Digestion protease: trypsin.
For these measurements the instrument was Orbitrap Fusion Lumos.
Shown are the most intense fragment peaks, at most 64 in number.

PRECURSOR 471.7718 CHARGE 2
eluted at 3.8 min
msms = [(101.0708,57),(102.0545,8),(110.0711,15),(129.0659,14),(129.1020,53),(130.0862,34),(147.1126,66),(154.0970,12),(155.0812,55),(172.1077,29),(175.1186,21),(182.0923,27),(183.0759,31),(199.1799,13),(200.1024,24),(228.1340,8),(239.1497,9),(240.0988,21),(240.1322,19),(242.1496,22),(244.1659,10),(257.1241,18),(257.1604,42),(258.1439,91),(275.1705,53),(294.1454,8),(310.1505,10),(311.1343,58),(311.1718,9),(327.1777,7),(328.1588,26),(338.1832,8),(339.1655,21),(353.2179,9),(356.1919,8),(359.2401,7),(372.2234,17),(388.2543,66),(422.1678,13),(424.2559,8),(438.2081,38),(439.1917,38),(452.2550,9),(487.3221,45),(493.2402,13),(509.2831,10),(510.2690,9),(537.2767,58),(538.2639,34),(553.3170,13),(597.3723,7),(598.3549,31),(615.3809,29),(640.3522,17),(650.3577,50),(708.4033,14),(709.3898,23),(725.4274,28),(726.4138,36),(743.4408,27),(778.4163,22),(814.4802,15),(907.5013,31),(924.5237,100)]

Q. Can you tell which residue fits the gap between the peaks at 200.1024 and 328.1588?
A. gap=128.0564; residue=glutamine (Q); residue mass=128.0586

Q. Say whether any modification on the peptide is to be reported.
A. The answer is no.

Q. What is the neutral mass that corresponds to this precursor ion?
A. Taking the proton mass 1.00728 off the m/z and then multiplying by 2 gives 941.529 Da.

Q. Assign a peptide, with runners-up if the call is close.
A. QAQQVIQK [99%]

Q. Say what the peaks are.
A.
101.07 → a1
129.10 → y1-H2O
130.09 → y1-NH3
147.11 → y1
172.11 → a2
182.09 → b2-H2O
183.08 → b2-NH3
200.10 → b2
228.13 → int QV
242.15 → int IQ
244.17 → y4++
257.12 → int QQ
257.16 → y2-H2O
258.14 → y2-NH3
275.17 → y2
310.15 → b3-H2O
311.13 → b3-NH3
328.16 → b3
356.19 → int QQV
372.22 → y6++
388.25 → y3
438.21 → b4-H2O
439.19 → b4-NH3
487.32 → y4
537.28 → b5-H2O
538.26 → b5-NH3
598.35 → y5-NH3
615.38 → y5
650.36 → b6-H2O
726.41 → y6-NH3
743.44 → y6
778.42 → b7-H2O
814.48 → y7

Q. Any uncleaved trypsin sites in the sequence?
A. None.